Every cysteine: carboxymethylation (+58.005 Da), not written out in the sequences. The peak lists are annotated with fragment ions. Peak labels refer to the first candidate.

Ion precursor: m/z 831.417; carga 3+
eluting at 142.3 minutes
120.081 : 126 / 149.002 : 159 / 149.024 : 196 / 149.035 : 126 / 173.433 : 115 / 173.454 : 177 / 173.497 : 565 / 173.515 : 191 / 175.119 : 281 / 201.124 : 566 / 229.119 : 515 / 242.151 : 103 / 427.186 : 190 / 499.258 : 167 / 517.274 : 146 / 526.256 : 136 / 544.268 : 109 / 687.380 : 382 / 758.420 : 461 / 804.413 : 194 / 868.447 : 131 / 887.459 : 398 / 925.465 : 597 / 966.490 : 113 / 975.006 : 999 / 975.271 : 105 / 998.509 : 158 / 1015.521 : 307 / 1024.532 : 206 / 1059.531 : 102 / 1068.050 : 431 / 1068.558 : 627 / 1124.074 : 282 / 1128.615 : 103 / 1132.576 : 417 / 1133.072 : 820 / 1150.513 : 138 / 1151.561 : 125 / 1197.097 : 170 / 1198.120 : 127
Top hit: not identified

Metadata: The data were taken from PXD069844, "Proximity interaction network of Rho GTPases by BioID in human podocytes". Sample from Homo sapiens. Sample details: material: immortalized podocytes, streptavidin pulldown; treatment: BioID bait Rac1; genotype: nucleotide-free mutant. Proteins were subjected to digestion with trypsin. Measurements were performed with Orbitrap Fusion as the instrument.